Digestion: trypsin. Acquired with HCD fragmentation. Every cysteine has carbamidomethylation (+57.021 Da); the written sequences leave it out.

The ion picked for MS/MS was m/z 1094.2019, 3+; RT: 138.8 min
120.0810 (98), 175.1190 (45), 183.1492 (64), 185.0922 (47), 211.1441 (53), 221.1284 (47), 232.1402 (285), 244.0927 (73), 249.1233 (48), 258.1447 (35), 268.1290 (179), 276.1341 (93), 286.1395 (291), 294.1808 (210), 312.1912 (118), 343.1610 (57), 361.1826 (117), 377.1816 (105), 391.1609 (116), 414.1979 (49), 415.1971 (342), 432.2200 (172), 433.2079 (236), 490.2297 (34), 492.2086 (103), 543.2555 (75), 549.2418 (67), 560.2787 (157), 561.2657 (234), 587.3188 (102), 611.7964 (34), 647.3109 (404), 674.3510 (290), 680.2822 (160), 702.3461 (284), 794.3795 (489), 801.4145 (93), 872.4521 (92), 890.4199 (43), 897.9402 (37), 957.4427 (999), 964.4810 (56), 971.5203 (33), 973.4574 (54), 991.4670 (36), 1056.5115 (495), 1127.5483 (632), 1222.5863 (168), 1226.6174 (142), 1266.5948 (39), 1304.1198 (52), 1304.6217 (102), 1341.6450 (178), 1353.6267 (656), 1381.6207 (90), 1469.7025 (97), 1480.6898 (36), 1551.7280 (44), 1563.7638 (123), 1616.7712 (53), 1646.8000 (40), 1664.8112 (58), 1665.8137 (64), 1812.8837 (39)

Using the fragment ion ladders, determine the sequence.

Precursor m/z = 1094.2019, charge = 3+, neutral mass = 3279.584 Da.

With water plus a proton (19.018) as the starting point, the y ladder from the C-terminus reads:
y1 175.1190: +156.1012 = R
y2 232.1402: +57.0212 = G
y3 361.1826: +129.0424 = E
y4 432.2200: +71.0374 = A
y5 560.2787: +128.0587 = Q
y6 647.3109: +87.0322 = S
y7 794.3795: +147.0686 = F
y8 957.4427: +163.0632 = Y
y9 1056.5115: +99.0688 = V
y10 1127.5483: +71.0368 = A
y11 1226.6174: +99.0691 = V
y12 1341.6450: +115.0276 = D
y13 1469.7025: +128.0575 = Q
y14 1616.7712: +147.0687 = F
Interval from the last y ion to the full peptide (MH+): 1663.82 = an unread stretch

b-ion ladder, read starting at the N-terminus, from a single proton (1.007):
b2 185.0922: +184.0849 = possibly P + S (order not shown)
b3 286.1395: +101.0473 = T
b4 433.2079: +147.0684 = F
b5 561.2657: +128.0578 = Q
b6 674.3510: +113.0853 = L/I
b? 1222.5863: +548.2353 = an unread stretch
b? 1353.6267: +131.0404 = M
b? 1563.7638: +210.1371 = possibly L/I + P (order not shown)
b? 1664.8112: +101.0474 = T

Result: <184.0849>TFQL<548.2353>M<210.1371>TFQDVAVYFSQAEGR, incomplete where a mass is shown. L stands for leucine or isoleucine, which have the same mass.

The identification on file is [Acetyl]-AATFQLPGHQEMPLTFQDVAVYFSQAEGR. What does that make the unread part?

184.0849 = [Acetyl]-AA (calculated 184.085)
548.2353 = PGHQE (calculated 548.234)
210.1371 = PL (calculated 210.137)
The peptide's calculated mass is 3279.566 Da.

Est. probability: 0.99
Matched peaks:
- 957.4427: y8
- 1353.6267: b12
- 1127.5483: y10
- 1056.5115: y9
- 794.3795: y7
- 647.3109: y6
- 415.1971: b4-H2O
- 286.1395: b3
- 674.3510: b6
- 232.1402: y2
- 702.3461: internal-PLTFQD
- 433.2079: b4
- 561.2657: b5
- 294.1808: internal-PLT-H2O
- 268.1290: b3-H2O
- 1341.6450: y12
- 432.2200: y4
- 1222.5863: b11
- 680.2822: internal-PGHQEM
- 560.2787: y5
- 1226.6174: y11
- 1563.7638: b14
- 312.1912: internal-PLT
- 361.1826: y3
- 391.1609: internal-FQD
- 377.1816: internal-TFQ
- 492.2086: internal-TFQD
- 1304.6217: y23^2+ 13C
- 587.3188: internal-PLTFQ
- 120.0810: Imm-F
- 1469.7025: y13
- 276.1341: internal-FQ
- 543.2555: b5-H2O
- 244.0927: internal-QD
- 549.2418: internal-PGHQE
- 1665.8137: b15 13C
- 183.1492: internal-LP-CO
- 1664.8112: b15
- 343.1610: internal-QDV
- 964.4810: y17^2+
- 211.1441: internal-LP
- 1616.7712: y14
- 1304.1198: y23^2+
- 414.1979: internal-QDVA
- 249.1233: internal-TF
- 185.0922: b2
- 221.1284: internal-TF-CO
- 175.1190: y1
- 1646.8000: b15-H2O
- 1812.8837: y16-H2O
- 258.1447: a3
- 490.2297: internal-FQDV
- 611.7964: b11^2+